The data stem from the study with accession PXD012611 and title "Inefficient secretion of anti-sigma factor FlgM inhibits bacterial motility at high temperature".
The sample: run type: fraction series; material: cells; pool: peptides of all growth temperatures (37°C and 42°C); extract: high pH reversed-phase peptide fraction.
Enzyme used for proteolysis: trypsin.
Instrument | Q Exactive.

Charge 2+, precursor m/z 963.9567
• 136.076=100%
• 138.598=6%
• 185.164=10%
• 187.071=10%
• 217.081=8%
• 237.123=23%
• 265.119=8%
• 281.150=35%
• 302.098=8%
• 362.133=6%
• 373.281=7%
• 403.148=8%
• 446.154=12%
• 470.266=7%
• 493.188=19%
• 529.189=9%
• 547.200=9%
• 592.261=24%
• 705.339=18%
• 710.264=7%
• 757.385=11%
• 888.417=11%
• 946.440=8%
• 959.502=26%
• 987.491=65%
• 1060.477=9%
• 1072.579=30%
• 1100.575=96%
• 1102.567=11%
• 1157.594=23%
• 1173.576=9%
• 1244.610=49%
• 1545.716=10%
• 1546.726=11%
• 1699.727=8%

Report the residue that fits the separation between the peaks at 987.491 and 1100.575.
Between the peaks lies a gap of 113.084, matching leucine or isoleucine (L/I), for which the residue mass is 113.084.

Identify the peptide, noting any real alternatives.
RLAETGEMVIGSGEDTYV
Confidence in the match: very high, 99%
Also possible: none in contention

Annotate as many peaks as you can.
136.076: imm Y
187.071: internal-GE
217.081: internal-DT
237.123: internal-TY-28
265.119: internal-TY
281.150: y2
302.098: internal-GED
403.148: internal-GEDT
470.266: b4
757.385: b7
888.417: b8
987.491: b9
1072.579: a10
1100.575: b10
1157.594: b11
1244.610: b12
1545.716: b15
1546.726: b15 iso1

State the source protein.
Flagellar motor switch protein FliG (fliG, P0ABZ3), residues 314 to 331.

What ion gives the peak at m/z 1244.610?
m/z: 1244.610 | Ion: b12 | Description: the first 12 residues (RLAETGEMVIGS), charge 1+